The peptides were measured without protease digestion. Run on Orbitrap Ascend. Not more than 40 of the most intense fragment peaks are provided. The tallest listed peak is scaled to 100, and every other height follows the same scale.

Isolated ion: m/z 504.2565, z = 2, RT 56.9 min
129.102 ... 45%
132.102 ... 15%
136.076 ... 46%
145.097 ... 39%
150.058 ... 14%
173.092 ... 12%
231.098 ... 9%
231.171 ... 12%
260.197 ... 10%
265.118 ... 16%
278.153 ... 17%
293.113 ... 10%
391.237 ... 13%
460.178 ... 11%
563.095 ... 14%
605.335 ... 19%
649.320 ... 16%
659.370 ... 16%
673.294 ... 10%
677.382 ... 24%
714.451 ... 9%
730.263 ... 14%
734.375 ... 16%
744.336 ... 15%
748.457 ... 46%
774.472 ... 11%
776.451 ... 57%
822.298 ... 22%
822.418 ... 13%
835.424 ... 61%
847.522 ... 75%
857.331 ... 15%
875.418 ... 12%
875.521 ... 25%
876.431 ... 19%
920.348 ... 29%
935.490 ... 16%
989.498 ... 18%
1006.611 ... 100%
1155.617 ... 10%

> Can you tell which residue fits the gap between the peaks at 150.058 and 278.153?
Here the gap is 128.095, a match for lysine (K) with its residue mass of 128.095.

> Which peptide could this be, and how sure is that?
TATEVDIKM
Probability: 0.99

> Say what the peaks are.
150.058  y1
278.153  y2
391.237  y3
605.335  y5
734.375  y6
835.424  y7
173.092  b2
145.097  a2